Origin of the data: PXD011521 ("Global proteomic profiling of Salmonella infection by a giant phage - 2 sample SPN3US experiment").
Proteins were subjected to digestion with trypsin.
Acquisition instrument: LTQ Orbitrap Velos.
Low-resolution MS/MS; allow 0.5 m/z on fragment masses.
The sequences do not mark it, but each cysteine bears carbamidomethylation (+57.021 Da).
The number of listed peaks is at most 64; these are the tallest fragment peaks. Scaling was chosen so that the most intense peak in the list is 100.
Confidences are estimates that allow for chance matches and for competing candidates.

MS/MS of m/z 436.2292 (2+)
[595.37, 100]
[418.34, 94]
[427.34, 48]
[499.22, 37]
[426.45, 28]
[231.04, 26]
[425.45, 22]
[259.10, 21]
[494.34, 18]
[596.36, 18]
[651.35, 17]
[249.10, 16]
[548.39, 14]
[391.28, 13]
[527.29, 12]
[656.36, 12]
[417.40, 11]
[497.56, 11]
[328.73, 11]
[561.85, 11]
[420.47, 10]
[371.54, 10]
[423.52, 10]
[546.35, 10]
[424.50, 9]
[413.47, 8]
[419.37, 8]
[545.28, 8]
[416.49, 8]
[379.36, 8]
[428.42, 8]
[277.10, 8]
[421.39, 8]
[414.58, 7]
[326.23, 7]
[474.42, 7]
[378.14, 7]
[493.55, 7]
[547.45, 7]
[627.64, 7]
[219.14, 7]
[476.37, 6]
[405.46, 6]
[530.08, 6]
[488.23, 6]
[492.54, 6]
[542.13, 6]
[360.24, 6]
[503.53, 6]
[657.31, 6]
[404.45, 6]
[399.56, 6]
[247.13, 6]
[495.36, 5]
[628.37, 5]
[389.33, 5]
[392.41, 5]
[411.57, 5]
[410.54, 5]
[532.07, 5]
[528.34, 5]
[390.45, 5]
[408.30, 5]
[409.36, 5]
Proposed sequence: [Acetyl]-SFTFVTK (favoured, 80%)
Neutral mass: 870.444 Da
Assigned peaks: 494.34 y4 | 595.37 y5 | 277.10 b2 | 378.14 b3 | 231.04 y2-NH3 | 476.37 y4-H2O | 259.10 b2-H2O | 360.24 b3-H2O | 249.10 a2 | 427.34 precursor-H2O++ | 495.36 y4 M+1 | 596.36 y5 M+1